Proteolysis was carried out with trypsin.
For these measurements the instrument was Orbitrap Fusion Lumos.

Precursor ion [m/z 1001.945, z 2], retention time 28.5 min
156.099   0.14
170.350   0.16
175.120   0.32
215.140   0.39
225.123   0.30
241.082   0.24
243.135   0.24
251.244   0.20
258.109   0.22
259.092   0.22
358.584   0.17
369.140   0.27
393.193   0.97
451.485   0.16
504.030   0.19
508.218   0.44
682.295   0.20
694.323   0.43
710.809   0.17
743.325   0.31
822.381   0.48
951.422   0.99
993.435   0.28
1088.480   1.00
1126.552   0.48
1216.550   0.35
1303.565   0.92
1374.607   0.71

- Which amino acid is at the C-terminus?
  Arginine [R].

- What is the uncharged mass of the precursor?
  In daltons, 2001.875, from (m/z − 1.00728) × 2.

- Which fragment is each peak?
  175.12 → y1
393.19 → y3
508.22 → y4
694.32 → y6
822.38 → y7
951.42 → y8
1088.48 → y9
1216.55 → y10
1303.57 → y11
1374.61 → y12
243.14 → b2
743.33 → y13-NH3^2
225.12 → b2-H2O
682.30 → b6-H2O
215.14 → a2
993.44 → parent-NH3^2
241.08 → internal EE-H2O
258.11 → internal EQ
259.09 → internal EE

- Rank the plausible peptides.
  ELEEQASQHEQSVN[+0.9840]SMR (confident)

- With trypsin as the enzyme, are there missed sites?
  The peptide contains none.

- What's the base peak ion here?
  m/z 1088.480, ion y9, the last 9 residues (HEQSVNSMR), charge 1+.

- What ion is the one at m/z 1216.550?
  The peak at m/z 1216.550 is the ion y10, which here means the last 10 residues (QHEQSVNSMR), charge 1+.

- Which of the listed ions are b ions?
  b2.